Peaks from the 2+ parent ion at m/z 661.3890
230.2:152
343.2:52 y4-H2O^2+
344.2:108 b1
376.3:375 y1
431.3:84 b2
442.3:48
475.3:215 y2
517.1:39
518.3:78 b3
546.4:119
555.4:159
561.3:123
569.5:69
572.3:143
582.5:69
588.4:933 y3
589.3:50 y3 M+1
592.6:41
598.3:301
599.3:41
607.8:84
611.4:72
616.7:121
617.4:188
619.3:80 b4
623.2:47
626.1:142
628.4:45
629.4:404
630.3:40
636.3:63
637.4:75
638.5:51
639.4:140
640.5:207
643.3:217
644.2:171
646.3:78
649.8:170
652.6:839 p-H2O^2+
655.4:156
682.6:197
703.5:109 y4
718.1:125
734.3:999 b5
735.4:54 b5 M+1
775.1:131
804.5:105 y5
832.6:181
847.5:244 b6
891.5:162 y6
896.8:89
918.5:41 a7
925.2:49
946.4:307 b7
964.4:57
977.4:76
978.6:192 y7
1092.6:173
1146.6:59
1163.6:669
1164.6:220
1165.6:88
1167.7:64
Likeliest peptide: [+229.1629]-NSSTDIVK[+229.1629]
How sure: 0.99
Formula: C51[13C]8H102N12[15N]2O19
Precursor mass error: -1.5 ppm
Source protein: NADH dehydrogenase [ubiquinone] flavoprotein 1, mitochondrial (Ndufv1, A0A8I6ALF5)
Protein positions: 358-365
Species: Rattus norvegicus
Peptide ends: one end was not made by the enzyme

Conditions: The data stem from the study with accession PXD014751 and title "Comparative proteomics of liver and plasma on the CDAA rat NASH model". Species: Rattus norvegicus. Conditions of this sample: strain: Han Wistar (RjHan:WI); time: 12 weeks on diet; diet: CDAA and CSAA animals mixed in one TMT plex. Enzyme used for proteolysis: trypsin. Acquired on Orbitrap Fusion Lumos with CID. Fragment masses are of low resolution, good to about 0.5 m/z.